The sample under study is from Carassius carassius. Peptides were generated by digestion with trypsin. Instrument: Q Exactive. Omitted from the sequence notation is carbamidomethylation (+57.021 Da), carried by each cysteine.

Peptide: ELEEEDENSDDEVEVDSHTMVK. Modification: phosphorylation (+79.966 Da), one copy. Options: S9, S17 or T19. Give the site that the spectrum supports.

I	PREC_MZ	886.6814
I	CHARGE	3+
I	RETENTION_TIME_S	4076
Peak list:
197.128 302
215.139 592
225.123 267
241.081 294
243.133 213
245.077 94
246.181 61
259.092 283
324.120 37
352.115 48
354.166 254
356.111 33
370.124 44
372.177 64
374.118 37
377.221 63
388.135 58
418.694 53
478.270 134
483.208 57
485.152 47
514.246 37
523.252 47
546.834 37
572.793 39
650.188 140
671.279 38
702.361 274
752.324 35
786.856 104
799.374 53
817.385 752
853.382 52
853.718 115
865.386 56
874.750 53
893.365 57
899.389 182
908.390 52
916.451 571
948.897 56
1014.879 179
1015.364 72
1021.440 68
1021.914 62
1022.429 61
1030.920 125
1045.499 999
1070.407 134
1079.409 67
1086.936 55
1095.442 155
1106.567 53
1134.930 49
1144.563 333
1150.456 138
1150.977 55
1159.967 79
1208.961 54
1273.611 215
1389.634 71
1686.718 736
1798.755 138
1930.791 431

Site: S9. Peptide: ELEEEDENS(ph)DDEVEVDSHTMVK. Evidence: y7 at 817.385, y8 at 916.451 and y9 at 1045.499. Fits S9. Does not fit S17. S9 fits y7 at 817.385, y8 at 916.451 and y9 at 1045.499; the alternative, T19, fails to.

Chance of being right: 0.99
Peak labels:
246.181 y2
377.221 y3
478.270 y4
702.361 y6
817.385 y7
916.451 y8
1045.499 y9
523.252 y9(2+)
1144.563 y10
572.793 y10(2+)
1273.611 y11
752.324 y13(2+)
1014.879 y17(2+)
1079.409 y18(2+)
243.133 b2
372.177 b3
799.374 y7-H2O
514.246 y9-H2O(2+)
786.856 y14-H3PO4(2+)
1686.718 y15-H3PO4
908.390 y16-H3PO4(2+)
1930.791 y17-H3PO4
1070.407 y18-H2O(2+)
1134.930 y19-H2O(2+)
225.123 b2-H2O
354.166 b3-H2O
483.208 b4-H2O
215.139 a2
241.081 EE-H2O internal
245.077 ED internal
259.092 EE internal
356.111 EED-H2O internal
370.124 EEE-H2O internal
374.118 EED internal
388.135 EEE internal